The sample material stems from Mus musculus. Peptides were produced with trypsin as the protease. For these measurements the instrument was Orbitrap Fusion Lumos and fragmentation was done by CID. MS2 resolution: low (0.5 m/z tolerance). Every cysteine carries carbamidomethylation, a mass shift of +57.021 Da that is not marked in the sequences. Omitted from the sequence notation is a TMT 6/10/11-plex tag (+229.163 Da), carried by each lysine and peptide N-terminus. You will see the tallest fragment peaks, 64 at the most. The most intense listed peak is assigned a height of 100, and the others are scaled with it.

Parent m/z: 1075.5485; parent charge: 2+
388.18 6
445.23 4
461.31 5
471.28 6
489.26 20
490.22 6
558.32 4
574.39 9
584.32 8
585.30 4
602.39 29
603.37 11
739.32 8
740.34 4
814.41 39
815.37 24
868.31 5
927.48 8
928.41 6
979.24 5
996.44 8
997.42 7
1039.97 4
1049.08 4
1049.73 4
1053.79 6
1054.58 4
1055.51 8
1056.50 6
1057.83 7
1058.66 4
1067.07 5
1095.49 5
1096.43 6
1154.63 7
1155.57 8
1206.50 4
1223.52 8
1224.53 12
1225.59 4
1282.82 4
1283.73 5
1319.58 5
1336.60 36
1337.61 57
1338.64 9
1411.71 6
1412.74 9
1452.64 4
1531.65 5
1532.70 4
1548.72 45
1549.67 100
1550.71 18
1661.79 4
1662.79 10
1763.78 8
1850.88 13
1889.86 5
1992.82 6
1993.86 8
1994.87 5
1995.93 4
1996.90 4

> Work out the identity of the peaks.
739.32 (y_6) | 868.31 (y_7) | 996.44 (y_8) | 1095.49 (y_9) | 1223.52 (y_10) | 1336.60 (y_11) | 1548.72 (y_13) | 1661.79 (y_14) | 388.18 (b_2) | 489.26 (b_3) | 602.39 (b_4) | 814.41 (b_6) | 927.48 (b_7) | 1055.51 (b_8) | 1154.63 (b_9) | 1282.82 (b_10) | 1411.71 (b_11) | 1206.50 (y_10-NH3) | 1319.58 (y_11-NH3) | 1531.65 (y_13-NH3) | 471.28 (b_3-H2O) | 584.32 (b_4-H2O) | 574.39 (a_4) | 490.22 (b_3 13C) | 603.37 (b_4 13C) | 740.34 (y_6 13C) | 815.37 (b_6 13C) | 1056.50 (b_8 13C) | 1532.70 (y_13-NH3 13C)

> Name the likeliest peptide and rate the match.
ASTLPDIQVQENFSESR (prob. 99%)

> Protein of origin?
Protein AMBP (Ambp, Q07456), residues 22 to 38.

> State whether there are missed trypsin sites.
There are none.